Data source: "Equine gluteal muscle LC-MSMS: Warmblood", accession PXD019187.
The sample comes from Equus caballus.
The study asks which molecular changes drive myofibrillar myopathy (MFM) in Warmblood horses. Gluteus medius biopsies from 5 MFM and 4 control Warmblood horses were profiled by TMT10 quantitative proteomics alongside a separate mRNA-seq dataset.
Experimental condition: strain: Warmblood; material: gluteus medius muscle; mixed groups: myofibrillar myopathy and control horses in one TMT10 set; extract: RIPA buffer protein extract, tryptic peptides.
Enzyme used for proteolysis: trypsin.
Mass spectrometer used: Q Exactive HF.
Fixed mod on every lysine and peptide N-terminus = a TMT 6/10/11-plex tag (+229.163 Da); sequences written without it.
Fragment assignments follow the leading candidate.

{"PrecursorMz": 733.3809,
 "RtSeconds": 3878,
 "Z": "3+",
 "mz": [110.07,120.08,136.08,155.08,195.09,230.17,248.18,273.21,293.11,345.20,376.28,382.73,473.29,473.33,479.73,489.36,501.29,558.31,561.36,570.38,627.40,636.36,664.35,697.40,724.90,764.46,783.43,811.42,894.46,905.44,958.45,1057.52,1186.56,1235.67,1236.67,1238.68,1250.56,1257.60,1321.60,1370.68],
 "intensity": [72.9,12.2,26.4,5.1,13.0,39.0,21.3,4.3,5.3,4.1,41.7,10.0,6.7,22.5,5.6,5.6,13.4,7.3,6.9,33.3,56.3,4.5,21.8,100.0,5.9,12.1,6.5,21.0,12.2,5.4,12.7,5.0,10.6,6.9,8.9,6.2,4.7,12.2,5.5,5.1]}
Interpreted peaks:
110.07,Imm-H
627.40,y4
376.28,y1
230.17,tag ion
570.38,y3
136.08,Imm-Y
473.33,y2
664.35,b4
811.42,b5
501.29,b3
195.09,internal HG
958.45,b6
120.08,Imm-F
894.46,b6-CH4SO
1257.60,b9-CH4SO
764.46,y5
1186.56,b8-CH4SO
382.73,y5^2
473.29,a3
783.43,a5
1321.60,b9
293.11,internal YE
1370.68,b10-CH4SO
155.08,internal GP
1057.52,b7-CH4SO
1250.56,b8
636.36,a4
345.20,b1
Sequences that fit:
1. DGVYFM(+15.99)YEALHGPPK (confidence 0.99)
Molecular formula: C97[13C]8H154N20[15N]2O27S
Precursor error: -3.4 ppm
Share of listed intensity explained: 73%
Bonds covered: 12 of 14
Source protein: Adenylosuccinate synthetase isozyme 1 (ADSS1, A0A3Q2GSI4)
Location: 256-270
Protein's organism: Equus caballus
Precursor neutral mass: 2197.121 Da
Residues whose order the peaks leave open: G2-V3, Y7-E8